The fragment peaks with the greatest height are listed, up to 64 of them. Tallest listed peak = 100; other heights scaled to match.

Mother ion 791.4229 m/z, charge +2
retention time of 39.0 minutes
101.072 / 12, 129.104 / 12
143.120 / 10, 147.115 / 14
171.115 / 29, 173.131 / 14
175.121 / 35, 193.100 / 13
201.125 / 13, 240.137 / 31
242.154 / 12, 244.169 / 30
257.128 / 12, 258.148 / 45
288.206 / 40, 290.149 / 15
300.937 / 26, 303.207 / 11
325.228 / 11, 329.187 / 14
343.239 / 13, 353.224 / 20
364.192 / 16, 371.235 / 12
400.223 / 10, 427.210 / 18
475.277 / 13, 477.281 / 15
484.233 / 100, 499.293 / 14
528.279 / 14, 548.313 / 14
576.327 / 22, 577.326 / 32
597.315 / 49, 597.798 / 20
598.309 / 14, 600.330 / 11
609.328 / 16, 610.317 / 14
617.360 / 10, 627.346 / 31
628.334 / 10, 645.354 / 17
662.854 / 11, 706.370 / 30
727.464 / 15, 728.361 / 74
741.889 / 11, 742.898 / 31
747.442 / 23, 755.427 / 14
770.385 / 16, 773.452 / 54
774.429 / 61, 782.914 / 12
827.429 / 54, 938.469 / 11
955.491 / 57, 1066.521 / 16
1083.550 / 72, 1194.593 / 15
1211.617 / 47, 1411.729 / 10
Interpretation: VASLQQQVMIGHDR, firm, 99%
PTMs: none; Chemical formula: C66H112N22O21S; Calculated mass: 1580.8093 Da; Explained intensity: 60%; Backbone bonds with an ion: 13 of 13; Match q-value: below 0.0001; Neutral mass: 1580.831 Da
Annotation: 484.233 [y4], 728.361 [y6], 1083.550 [y9], 955.491 [y8], 827.429 [y7], 597.315 [y5], 1211.617 [y10], 258.148 [b3], 175.121 [y1], 240.137 [b3-H2O], 706.370 [y12^2], 171.115 [b2], 597.798 [y10-NH3^2], 353.224 [b4-H2O], 427.210 [y3], 1066.521 [y9-NH3], 290.149 [y2], 1194.593 [y10-NH3], 173.131 [internal SL-CO], 499.293 [b5], 329.187 [internal SLQ], 201.125 [internal SL], 343.239 [a4], 242.154 [internal LQ], 371.235 [b4], 782.914 [precursor-NH3^2], 101.072 [Imm-Q], 257.128 [internal QQ], 741.889 [y13^2], 938.469 [y8-NH3], 662.854 [y11^2], 400.223 [internal ASLQ], 143.120 [a2], 1411.729 [y12]

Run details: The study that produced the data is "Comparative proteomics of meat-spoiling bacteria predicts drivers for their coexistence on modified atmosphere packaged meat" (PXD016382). Experimental condition: material: bacterial cells; medium: meat simulation medium; time: exponential growth phase. The digestion used trypsin. Mass spectrometer: Q Exactive HF-X. Fragmentation method: HCD.